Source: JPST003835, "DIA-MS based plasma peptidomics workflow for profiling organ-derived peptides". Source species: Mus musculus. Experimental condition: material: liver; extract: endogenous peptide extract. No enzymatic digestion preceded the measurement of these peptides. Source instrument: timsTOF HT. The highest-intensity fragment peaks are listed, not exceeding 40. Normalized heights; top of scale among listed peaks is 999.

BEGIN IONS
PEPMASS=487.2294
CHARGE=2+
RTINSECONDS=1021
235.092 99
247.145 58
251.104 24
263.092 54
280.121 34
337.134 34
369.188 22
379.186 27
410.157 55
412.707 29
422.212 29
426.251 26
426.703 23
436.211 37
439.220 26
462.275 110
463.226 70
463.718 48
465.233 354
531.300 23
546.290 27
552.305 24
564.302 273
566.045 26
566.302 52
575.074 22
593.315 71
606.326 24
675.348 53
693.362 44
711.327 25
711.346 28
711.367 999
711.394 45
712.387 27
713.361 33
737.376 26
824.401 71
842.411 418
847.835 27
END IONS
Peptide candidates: {"MMFVKSSGS": 0.99}
Modifications: none | Chemical formula: C41H68N10O13S2 | Theoretical neutral mass: 972.4409 Da | Precursor mass error: +3.5 ppm | Share of listed intensity explained: 75% | Bond coverage: 5 of 8 | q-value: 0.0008 | Measured neutral mass: 972.444 Da | Stretches of unproven order: S6-S9
Interpreted peaks:
235.092 → a2
247.145 → internal FV
263.092 → b2
337.134 → y4
410.157 → b3
412.707 → y8-H2O++
462.275 → internal FVKS
465.233 → y5
546.290 → y6-H2O
564.302 → y6
693.362 → y7-H2O
711.367 → y7
824.401 → y8-H2O
842.411 → y8